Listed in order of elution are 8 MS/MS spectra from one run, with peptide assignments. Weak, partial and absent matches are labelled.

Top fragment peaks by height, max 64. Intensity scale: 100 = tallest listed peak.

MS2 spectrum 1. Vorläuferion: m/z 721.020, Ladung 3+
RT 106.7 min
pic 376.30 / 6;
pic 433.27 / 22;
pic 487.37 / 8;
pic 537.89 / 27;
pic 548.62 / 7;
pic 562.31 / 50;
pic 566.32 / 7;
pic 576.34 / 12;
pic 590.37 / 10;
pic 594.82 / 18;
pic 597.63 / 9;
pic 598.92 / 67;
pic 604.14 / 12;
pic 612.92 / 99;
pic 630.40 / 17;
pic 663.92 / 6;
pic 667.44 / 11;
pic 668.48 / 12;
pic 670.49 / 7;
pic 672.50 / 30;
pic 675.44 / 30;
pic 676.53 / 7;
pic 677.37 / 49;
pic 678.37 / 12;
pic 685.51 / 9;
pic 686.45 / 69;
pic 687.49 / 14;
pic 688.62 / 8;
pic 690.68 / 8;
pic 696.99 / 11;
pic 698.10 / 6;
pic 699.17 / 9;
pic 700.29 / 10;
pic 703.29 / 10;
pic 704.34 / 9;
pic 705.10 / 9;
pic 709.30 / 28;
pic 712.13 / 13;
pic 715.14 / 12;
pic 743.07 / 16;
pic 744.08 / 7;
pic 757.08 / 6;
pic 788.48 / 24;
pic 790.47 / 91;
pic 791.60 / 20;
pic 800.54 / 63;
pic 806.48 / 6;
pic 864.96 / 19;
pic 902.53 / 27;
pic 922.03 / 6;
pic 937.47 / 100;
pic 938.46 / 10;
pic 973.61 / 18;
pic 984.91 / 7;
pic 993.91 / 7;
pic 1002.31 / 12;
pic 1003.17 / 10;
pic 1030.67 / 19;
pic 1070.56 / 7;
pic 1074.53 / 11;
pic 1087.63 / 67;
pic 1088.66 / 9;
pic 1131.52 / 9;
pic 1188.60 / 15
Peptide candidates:
* (+229.16)-C(+57.02)WVLNAGGHFIDENGSR - 99%
Elemental formula: C91[13C]4H142N27[15N]O28S
Fragment assignments:
mz,ion
433.27,y4+
487.37,b6++
537.89,y9++
562.31,y5+
566.32,y10++
576.34,b2+
594.82,y11++
612.92,b9++
630.40,y12++
675.44,b3+
676.53,b3+ M+1
677.37,y6+
678.37,y6+ M+1
686.45,b10++
715.14,prec-H2O+++
743.07,b11++
788.48,b4+
790.47,y7+
791.60,y7+ M+1
800.54,b12++
864.96,b13++
902.53,b5+
922.03,b14++
937.47,y8+
938.46,y8+ M+1
973.61,b6+
993.91,b16++
1030.67,b7+
1070.56,b8-NH3+
1074.53,y9+
1087.63,b8+
1088.66,b8+ M+1
1131.52,y10+
1188.60,y11+

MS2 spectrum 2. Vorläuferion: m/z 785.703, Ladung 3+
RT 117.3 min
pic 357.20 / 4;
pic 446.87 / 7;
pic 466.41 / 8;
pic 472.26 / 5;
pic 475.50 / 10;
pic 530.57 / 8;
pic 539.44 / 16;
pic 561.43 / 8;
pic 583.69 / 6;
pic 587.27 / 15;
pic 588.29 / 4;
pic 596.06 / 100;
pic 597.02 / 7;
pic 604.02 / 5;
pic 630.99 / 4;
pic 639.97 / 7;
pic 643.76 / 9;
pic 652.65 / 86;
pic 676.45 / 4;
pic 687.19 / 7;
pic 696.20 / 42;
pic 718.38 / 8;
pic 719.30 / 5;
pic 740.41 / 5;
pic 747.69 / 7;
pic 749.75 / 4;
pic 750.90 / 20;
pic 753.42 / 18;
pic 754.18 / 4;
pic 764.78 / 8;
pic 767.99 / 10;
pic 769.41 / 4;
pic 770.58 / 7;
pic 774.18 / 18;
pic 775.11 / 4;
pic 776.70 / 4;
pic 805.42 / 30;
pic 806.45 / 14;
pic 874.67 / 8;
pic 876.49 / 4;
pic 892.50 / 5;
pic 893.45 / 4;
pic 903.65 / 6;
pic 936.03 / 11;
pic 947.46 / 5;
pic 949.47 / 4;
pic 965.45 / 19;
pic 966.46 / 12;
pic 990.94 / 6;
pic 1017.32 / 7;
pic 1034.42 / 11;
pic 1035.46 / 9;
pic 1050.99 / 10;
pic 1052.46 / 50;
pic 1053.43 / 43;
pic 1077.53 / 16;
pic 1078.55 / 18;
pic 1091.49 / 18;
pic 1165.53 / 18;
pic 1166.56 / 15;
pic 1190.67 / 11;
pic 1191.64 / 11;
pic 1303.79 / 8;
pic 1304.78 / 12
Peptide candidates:
* (+229.16)-MTVDESGQLISC(+57.02)SMDD(-18.01)TVR - 35%
* (+229.16)-MTVDESGQLISC(+57.02)SMDDT(-18.01)VR - 20%
* (+229.16)-MTVDESGQLISC(+57.02)SMD(-18.01)DTVR - 15%
* (+229.16)-MTVDESGQLIS(-18.01)C(+57.02)SMDDTVR - 10%
Fragment assignments (top candidate):
mz,ion
357.20,y3-H2O+
472.26,y4+
475.50,b7++
539.44,b8++
561.43,b3+
587.27,y5+
588.29,y5+ M+1
596.06,b9++
639.97,y11++
652.65,b10++
676.45,b4+
696.20,b11++
718.38,y6+
805.42,y7+ or b5+
892.50,b6+
949.47,b7+
965.45,y8+
966.46,y8+ M+1
990.94,b16++
1034.42,y9-H2O+
1035.46,y9-H2O+ M+1
1052.46,y9+
1077.53,b8+
1165.53,y10+
1166.56,y10+ M+1
1190.67,b9+
1303.79,b10+

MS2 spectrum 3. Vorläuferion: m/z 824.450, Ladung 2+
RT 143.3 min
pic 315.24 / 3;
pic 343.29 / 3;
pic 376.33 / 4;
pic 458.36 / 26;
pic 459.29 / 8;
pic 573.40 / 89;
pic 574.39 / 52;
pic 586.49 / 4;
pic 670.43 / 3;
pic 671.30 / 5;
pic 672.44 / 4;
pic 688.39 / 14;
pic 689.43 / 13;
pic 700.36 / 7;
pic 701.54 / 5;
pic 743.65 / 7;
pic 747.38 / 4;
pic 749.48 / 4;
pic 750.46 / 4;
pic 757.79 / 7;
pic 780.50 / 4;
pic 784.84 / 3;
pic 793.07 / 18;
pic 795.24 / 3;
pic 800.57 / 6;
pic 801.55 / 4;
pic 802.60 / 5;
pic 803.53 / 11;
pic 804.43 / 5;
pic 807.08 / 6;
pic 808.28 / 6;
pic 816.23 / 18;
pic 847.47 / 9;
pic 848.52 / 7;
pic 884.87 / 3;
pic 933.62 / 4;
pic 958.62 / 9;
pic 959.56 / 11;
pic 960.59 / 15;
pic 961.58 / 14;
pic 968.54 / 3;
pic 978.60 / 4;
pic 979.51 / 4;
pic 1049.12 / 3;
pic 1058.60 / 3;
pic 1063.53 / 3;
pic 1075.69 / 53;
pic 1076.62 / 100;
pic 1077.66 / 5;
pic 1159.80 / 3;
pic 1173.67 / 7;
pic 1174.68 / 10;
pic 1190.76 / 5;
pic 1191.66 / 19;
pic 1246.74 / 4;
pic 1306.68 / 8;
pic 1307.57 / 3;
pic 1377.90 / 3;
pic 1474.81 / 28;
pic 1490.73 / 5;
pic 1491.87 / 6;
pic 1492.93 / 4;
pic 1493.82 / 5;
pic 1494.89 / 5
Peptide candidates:
* (+229.16)-LDQNFLN(+0.98)GIIDR - 99%
Elemental formula: C70[13C]4H119N18[15N]O23
Fragment assignments:
mz,ion
315.24,a1+
343.29,b1+
458.36,b2+
459.29,b2+ M+1
573.40,y5+
586.49,b3+
670.43,y6-H2O+
671.30,y6-NH3+
688.39,y6+
700.36,b4+
847.47,b5+
960.59,b6+
1058.60,b7-NH3+
1075.69,b7+
1173.67,y10-NH3+
1190.76,y10+

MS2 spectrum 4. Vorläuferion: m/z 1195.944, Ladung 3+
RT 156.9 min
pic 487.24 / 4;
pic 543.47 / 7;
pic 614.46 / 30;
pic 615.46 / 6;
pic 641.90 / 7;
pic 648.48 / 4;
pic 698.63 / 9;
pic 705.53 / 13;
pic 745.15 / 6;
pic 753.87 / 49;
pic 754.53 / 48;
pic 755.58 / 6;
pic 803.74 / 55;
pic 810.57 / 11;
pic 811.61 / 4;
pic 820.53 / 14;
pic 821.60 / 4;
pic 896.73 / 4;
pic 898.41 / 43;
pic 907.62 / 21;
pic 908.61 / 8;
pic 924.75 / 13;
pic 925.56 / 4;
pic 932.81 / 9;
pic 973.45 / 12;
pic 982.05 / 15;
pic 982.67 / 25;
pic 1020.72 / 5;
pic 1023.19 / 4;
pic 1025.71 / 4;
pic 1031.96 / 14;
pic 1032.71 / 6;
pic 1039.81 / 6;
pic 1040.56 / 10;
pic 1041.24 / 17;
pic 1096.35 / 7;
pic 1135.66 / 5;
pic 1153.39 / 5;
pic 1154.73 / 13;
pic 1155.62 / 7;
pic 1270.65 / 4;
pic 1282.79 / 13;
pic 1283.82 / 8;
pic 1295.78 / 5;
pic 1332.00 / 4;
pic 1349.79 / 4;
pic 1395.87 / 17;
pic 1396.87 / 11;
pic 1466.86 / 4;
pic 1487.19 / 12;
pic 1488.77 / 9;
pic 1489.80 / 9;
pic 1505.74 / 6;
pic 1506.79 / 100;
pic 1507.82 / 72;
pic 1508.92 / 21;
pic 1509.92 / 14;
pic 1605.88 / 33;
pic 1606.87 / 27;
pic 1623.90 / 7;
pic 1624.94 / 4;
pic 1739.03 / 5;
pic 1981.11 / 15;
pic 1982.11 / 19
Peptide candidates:
* (+229.16)-AELAPVNTEGALLDNGSVVPNC(+57.02)DISN(+0.98)GGSQK(+229.16) - 98%
Elemental formula: C145[13C]8H251N39[15N]2O55S
Fragment assignments:
mz,ion
543.47,b3+
614.46,b4+
615.46,b4+ M+1
641.90,b11++
648.48,y4+
698.63,b12++
705.53,y5+
753.87,y12++
803.74,y13++
810.57,b6+
811.61,b6+ M+1
820.53,y6+
821.60,y6+ M+1
898.41,b16++
907.62,y7+ or b7-NH3+
924.75,b7+ or y16++
932.81,b17-H2O++
973.45,y17-NH3++ or y17-H2O++
982.05,y17++
1020.72,y8+
1025.71,b8+
1039.81,y18++
1040.56,b19++
1096.35,y19++
1135.66,y9+
1154.73,b9+
1155.62,b9+ M+1
1282.79,b11+
1295.78,y10+
1395.87,b12+
1396.87,b12+ M+1
1487.19,y27++
1488.77,y12-H2O+
1506.79,y12+
1507.82,y12+ M+1
1605.88,y13+
1606.87,y13+ M+1
1623.90,b14+
1624.94,b14+ M+1
1981.11,b18+
1982.11,b18+ M+1

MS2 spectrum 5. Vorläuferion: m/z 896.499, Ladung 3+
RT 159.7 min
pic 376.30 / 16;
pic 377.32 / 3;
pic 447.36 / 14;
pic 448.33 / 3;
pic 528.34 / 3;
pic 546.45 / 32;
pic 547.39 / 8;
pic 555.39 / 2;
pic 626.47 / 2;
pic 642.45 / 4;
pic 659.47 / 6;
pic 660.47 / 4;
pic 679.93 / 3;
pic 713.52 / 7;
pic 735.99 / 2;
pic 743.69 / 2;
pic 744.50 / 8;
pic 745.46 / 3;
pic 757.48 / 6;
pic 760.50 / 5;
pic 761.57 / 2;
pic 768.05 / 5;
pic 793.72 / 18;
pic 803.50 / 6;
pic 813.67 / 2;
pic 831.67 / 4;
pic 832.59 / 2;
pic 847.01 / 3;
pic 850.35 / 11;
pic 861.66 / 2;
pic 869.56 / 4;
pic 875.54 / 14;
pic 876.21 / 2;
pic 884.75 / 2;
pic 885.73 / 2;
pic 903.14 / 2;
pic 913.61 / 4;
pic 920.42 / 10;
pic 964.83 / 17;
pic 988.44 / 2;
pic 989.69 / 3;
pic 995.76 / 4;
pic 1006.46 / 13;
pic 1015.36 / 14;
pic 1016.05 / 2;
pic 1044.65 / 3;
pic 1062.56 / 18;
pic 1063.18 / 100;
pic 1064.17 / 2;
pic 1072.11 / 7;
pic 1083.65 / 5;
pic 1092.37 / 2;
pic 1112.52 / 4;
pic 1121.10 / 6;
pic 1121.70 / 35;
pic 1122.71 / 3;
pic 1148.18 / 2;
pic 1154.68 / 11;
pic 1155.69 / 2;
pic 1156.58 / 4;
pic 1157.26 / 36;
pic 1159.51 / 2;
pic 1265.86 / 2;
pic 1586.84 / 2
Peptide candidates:
* (+229.16)-QSLGEPGC(+57.02)TQAQVLSAATIVAK(+229.16) - 90%
Elemental formula: C110[13C]8H201N29[15N]2O37S
Fragment assignments:
mz,ion
376.30,y1+
377.32,y1+ M+1
447.36,y2+
448.33,y2+ M+1
528.34,y3-H2O+
546.45,y3+
547.39,y3+ M+1
642.45,y4-NH3+
659.47,y4+
679.93,b11++
744.50,b5+
745.46,b5+ M+1
760.50,y5+
761.57,y5+ M+1
793.72,b13++
813.67,y6-H2O+
831.67,y6+
832.59,y6+ M+1
850.35,b14++
920.42,b16-H2O++ or b16-NH3++
964.83,b17++
989.69,y8+
1006.46,b18-H2O++ or b18-NH3++
1015.36,b18++
1062.56,b19-H2O++
1121.10,b20++

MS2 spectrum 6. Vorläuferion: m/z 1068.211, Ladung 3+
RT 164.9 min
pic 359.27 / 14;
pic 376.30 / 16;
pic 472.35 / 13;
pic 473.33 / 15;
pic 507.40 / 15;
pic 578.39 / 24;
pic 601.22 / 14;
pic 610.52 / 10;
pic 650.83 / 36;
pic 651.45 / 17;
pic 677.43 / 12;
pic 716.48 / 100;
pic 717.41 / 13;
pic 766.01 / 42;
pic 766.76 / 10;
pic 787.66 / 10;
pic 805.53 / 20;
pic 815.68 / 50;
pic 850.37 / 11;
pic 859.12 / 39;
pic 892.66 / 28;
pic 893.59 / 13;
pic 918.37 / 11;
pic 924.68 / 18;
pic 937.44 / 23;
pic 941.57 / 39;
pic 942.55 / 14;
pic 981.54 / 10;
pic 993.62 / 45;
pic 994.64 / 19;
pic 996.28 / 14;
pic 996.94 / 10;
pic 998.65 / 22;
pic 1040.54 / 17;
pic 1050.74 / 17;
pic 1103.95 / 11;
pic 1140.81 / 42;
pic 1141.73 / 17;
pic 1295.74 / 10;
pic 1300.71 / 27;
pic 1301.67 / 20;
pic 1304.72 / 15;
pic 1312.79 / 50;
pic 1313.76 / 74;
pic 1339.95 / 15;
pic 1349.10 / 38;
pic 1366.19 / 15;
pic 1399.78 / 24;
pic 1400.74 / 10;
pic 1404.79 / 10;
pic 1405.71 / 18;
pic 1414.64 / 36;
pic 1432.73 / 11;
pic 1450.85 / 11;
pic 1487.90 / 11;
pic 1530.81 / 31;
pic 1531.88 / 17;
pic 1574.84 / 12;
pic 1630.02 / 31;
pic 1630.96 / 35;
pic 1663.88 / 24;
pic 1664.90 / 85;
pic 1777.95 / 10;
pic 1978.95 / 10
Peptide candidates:
* (+229.16)-TEQQPQPYVMVVSSSN(+0.98)GFTSQVAMK(+229.16) - 75%
Fragment assignments:
mz,ion
359.27,y1-NH3+
376.30,y1+
507.40,y2+
578.39,y3+
677.43,y4+
716.48,b4+
717.41,b4+ M+1
766.01,b11++
787.66,y13++
805.53,y5+
815.68,b12++
859.12,b13++
892.66,y6+
893.59,y6+ M+1
941.57,b6+
942.55,b6+ M+1
993.62,y7+
994.64,y7+ M+1
1140.81,y8+
1141.73,y8+ M+1
1295.74,y10-NH3+
1300.71,b9+
1301.67,b9+ M+1
1312.79,y10+
1339.95,b23-H2O++
1349.10,b23++
1399.78,y11+
1400.74,y11+ M+1
1414.64,b24++
1530.81,b11+
1531.88,b11+ M+1
1630.02,b12+
1630.96,b12+ M+1

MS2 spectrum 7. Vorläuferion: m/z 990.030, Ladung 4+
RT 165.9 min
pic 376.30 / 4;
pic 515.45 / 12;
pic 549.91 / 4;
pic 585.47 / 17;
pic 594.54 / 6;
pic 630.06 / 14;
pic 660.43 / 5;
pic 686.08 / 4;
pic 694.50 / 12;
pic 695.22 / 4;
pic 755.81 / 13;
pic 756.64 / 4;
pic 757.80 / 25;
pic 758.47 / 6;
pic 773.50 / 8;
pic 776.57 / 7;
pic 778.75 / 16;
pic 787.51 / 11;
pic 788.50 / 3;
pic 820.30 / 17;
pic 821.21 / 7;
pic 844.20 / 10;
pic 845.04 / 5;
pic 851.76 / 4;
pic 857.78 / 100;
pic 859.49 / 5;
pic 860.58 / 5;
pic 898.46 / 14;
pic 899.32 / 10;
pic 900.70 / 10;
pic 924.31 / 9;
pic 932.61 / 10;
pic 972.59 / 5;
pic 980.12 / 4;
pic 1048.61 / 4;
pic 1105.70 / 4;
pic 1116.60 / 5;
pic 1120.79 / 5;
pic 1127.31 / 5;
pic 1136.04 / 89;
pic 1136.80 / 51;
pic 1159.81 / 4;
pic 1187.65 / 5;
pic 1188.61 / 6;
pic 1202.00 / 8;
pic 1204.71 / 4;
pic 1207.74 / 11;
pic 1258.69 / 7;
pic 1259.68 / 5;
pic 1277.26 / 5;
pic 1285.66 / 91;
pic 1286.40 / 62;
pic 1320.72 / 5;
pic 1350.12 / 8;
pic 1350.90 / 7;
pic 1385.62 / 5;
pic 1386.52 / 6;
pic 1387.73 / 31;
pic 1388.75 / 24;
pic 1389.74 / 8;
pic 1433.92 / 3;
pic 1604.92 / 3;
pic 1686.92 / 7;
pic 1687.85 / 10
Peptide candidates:
* (+229.16)-EEEGLANGSAAEPAMPNTYGVEPLPQ(+0.98)EVLK(+229.16)K(+229.16) - 45%
* (+229.16)-EEEGLANGSAAEPAMPNTYGVEPLPQEVLK(+229.16)K(+229.16) isolated at M+1 - 35%
* (+229.16)-EEEGLANGSAAEPAMPN(+0.98)TYGVEPLPQEVLK(+229.16)K(+229.16) - 5%
Fragment assignments (top candidate):
mz,ion
376.30,y1+
515.45,b8++
630.06,b11++
694.50,b12++
757.80,y16+++
787.51,b5+
788.50,b5+ M+1
844.20,b15++
857.78,y19+++
898.46,y12++
900.70,y20+++
924.31,y21+++
972.59,b7+
980.12,y13++
1116.60,b9+
1127.31,y16-H2O++
1136.04,y16++
1187.65,b10+
1202.00,y17++
1258.69,b11+
1259.68,b11+ M+1
1285.66,y19++
1350.12,y20++
1385.62,y21++
1387.73,b12+
1388.75,b12+ M+1
1686.92,b15+

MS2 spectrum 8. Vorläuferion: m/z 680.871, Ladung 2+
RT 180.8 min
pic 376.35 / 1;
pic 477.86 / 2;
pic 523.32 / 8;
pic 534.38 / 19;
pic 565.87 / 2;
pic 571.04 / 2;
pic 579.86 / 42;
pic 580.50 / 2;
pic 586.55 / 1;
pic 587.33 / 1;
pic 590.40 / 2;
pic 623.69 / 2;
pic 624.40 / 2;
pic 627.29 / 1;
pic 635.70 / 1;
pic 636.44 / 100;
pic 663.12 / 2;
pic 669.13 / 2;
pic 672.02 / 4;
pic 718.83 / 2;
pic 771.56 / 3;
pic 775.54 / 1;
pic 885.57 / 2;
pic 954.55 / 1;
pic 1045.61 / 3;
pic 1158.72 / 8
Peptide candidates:
* (+229.16)-IAEEVNC(+57.02)LLA - 90%
Elemental formula: C56[13C]4H102N13[15N]O19S
Fragment assignments:
mz,ion
672.02,prec-H2O++
771.56,b5+
885.57,b6+
1045.61,b7+
1158.72,b8+

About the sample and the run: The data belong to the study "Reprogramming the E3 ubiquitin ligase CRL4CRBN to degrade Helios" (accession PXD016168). The sample is from Homo sapiens. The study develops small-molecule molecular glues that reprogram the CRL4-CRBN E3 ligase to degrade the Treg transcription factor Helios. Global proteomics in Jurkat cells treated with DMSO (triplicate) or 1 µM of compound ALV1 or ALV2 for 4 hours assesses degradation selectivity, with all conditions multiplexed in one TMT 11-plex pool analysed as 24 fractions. Sample details: run type: fraction series; strain: Jurkat; material: cells; health: T-cell acute lymphoblastic leukemia cell line; time: 4 hours; tmt channels: vehicle (DMSO) x3, ALV1 1 µM, ALV2 1 µM; fraction: 11. Protein cleavage by trypsin. Acquisition details: instrument Orbitrap Fusion Lumos, fragmentation CID. Expect fragment mass errors of up to 0.5 m/z.